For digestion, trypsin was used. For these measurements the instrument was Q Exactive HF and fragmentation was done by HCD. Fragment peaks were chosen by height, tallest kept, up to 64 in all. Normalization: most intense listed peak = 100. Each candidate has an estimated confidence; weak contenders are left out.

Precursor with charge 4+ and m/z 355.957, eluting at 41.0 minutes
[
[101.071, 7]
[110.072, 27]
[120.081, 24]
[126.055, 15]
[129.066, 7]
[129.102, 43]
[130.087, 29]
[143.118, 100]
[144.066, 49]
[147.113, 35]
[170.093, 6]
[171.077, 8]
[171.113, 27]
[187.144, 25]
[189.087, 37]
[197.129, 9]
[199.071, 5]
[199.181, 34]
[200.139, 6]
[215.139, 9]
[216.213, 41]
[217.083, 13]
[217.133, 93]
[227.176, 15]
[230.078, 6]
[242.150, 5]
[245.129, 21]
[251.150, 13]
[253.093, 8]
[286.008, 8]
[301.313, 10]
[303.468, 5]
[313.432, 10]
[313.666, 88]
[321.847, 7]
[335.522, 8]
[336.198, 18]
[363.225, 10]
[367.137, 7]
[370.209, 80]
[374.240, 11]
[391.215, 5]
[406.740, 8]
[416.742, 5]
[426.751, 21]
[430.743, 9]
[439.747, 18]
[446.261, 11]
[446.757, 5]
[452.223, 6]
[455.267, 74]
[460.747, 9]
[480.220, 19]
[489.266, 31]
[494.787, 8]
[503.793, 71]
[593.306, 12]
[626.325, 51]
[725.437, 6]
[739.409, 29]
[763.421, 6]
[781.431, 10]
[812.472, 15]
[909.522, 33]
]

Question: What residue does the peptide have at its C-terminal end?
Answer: Lysine [K].

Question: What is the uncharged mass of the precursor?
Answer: 1419.799 Da [(m/z − 1.00728) × 4].

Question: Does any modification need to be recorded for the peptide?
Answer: No reportable modification.

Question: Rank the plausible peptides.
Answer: AVPFPPSHRLTAK (firm)

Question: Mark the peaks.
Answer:
| m/z | ion |
|---|---|
| 110.07 | imm(H) |
| 120.08 | imm(F) |
| 129.10 | y1-18 |
| 130.09 | y1-17 |
| 143.12 | a2 |
| 147.11 | y1 |
| 171.11 | b2 |
| 200.14 | y2-18 |
| 313.43 | y11^4 |
| 336.20 | y9^3 |
| 363.23 | y6^2 |
| 406.74 | y7^2 |
| 446.26 | y8-18^2 |
| 446.76 | y8-17^2 |
| 455.27 | y8^2 |
| 494.79 | y9-18^2 |
| 503.79 | y9^2 |
| 725.44 | y6 |
| 812.47 | y7 |
| 909.52 | y8 |
Further peaks fit a co-eluting peptide: DTILHDNLK, 3+, precursor 356.86. Ions: b2 217.08, y3 374.24, y4 489.27, y5 626.33, y6 739.41